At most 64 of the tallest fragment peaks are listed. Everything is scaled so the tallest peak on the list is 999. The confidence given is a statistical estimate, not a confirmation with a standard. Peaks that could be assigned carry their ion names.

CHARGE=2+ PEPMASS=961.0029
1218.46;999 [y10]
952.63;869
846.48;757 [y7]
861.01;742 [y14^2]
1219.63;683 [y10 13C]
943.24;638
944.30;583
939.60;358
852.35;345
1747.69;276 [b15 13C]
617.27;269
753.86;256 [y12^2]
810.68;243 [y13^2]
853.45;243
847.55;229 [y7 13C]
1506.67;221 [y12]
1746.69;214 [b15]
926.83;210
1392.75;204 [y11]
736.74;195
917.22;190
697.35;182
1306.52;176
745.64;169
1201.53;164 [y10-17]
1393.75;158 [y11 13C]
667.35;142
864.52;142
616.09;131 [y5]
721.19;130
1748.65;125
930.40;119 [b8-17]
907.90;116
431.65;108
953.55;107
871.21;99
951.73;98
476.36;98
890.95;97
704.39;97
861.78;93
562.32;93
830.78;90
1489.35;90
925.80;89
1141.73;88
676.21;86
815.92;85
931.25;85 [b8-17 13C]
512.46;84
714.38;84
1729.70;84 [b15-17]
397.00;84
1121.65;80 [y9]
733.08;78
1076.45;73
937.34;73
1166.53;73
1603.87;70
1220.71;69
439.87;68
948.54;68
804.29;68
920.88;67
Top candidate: TVTINC(pam)PFKTENAQKR
P(correct): 90%
Modified residues: propionamide on C6; Mass error: +1.3 ppm; Explained intensity: 43%; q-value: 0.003; Protein match: Polymeric immunoglobulin receptor (PIGR, P01833); Protein positions: 147-162; Protein's organism: Homo sapiens

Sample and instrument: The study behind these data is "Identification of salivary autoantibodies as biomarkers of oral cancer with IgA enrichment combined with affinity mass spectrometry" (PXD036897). Sample species: Homo sapiens. Experimental condition: run type: fraction series; strain: OECM-1 and SCC4 cell lysate (mixed); material: antigens immunoprecipitated with salivary IgA; treatment: pull-down with pooled salivary IgA (peptide M beads); extract: SDS-PAGE in-gel tryptic digest; fraction: gel slice 04. The proteins were cleaved with trypsin. Spectra were acquired by CID fragmentation; the instrument was LTQ Orbitrap XL. The fragment scans are low resolution (about ±0.5 m/z).